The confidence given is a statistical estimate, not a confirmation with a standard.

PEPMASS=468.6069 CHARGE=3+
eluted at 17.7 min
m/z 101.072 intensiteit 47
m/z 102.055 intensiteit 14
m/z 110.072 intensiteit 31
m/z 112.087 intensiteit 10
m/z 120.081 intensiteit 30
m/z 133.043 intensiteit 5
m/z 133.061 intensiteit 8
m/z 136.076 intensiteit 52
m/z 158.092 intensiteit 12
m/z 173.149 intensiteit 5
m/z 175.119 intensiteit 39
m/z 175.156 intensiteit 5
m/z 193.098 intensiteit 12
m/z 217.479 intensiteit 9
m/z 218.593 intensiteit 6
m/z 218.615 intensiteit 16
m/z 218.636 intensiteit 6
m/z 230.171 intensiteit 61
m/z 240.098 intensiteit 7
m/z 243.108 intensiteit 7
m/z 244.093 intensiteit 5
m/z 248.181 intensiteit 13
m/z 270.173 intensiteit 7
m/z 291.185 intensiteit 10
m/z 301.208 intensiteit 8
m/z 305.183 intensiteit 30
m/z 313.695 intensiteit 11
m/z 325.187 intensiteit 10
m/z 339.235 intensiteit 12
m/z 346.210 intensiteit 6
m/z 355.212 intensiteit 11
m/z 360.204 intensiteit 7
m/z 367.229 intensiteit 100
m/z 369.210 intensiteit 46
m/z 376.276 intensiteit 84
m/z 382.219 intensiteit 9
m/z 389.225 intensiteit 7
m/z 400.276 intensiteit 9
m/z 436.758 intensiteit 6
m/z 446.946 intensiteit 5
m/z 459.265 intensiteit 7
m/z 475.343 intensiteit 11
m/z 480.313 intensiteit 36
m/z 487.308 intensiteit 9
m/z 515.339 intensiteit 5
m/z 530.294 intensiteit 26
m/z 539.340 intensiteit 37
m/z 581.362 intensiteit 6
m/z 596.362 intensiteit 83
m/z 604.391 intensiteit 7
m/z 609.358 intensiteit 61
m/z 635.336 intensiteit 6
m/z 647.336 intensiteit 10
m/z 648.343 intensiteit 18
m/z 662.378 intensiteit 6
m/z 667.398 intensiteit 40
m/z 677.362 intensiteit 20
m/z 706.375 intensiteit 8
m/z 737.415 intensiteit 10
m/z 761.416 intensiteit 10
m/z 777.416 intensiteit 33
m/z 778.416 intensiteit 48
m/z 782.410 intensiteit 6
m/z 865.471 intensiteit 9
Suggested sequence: (tmt)-HLEQAGYK(tmt)
Probability correct: 99%
Modified residues: a TMT 6/10/11-plex tag on the N-terminus and a TMT 6/10/11-plex tag on K8
Chemical formula: C58[13C]8H104N14[15N]2O17
Backbone bonds with an ion: 7 of 7
Protein's organism: Rattus norvegicus
Stretches of unproven order: none
Fragment ions: 376.276 -> y1+, 539.340 -> y2+, 270.173 -> y2++, 596.362 -> y3+, 667.398 -> y4+, 367.229 -> b1+, 480.313 -> b2+, 609.358 -> b3+, 305.183 -> b3++, 737.415 -> b4+, 369.210 -> b4++, 865.471 -> b6+, 360.204 -> b4-H2O++, 339.235 -> a1+, 581.362 -> a3+, 101.072 -> Imm-Q, 102.055 -> Imm-E, 110.072 -> Imm-H, 136.076 -> Imm-Y, 230.171 -> tag ion

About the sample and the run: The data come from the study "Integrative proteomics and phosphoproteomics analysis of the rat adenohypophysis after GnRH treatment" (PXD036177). The origin of the sample is Rattus norvegicus. The sample: material: adenohypophysis; multiplexed conditions: negative control and GnRH (gonadorelin) treated. Protease for the digest: trypsin. Fragmentation: HCD; instrument: Q Exactive HF.